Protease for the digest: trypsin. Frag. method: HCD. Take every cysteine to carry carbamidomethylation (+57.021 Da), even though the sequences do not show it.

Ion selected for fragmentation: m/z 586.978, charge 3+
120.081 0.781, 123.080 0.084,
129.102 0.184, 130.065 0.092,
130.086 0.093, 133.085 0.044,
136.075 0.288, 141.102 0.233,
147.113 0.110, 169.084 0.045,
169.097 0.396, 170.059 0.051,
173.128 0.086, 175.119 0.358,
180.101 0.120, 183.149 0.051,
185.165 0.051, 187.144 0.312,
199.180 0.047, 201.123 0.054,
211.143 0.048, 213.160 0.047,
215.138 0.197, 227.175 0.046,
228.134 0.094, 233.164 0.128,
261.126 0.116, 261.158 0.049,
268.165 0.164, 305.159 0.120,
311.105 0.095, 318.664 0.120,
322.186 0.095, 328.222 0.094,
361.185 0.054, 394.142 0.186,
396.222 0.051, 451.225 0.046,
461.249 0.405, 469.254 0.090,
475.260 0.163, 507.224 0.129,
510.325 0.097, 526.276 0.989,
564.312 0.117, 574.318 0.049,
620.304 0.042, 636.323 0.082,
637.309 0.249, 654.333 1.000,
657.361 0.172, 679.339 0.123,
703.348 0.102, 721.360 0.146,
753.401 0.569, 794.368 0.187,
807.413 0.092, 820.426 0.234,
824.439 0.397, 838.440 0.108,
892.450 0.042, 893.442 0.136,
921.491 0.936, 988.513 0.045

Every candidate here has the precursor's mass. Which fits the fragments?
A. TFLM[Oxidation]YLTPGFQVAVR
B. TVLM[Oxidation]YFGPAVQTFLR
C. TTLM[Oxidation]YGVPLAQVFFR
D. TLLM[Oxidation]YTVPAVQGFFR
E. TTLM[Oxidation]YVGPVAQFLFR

Answer: D

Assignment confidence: high
Labelled peaks: y1 (175.119), y2 (322.186), y3 (469.254), y4 (526.276), y5 (654.333), y6 (753.401), y7 (824.439), y8 (921.491), y8++ (461.249), b2 (215.138), b3 (328.222), b4 (475.260), b7 (838.440), y2-NH3 (305.159), y5-NH3 (637.309), y7-NH3 (807.413), b5-CH4SO (574.318), b5-H2O (620.304), b6-H2O (721.360), b7-H2O (820.426), b9-H2O (988.513), a2 (187.144), internal-PA-CO (141.102), internal-PA (169.097), internal-TV-CO (173.128), internal-LL-CO (199.180), internal-TV (201.123), internal-LL (227.175), internal-VQ (228.134), internal-LM[Oxidation] (261.126), internal-VPA (268.165), internal-M[Oxidation]Y (311.105), internal-PAVQ (396.222), immonium F (120.081), immonium Y (136.075)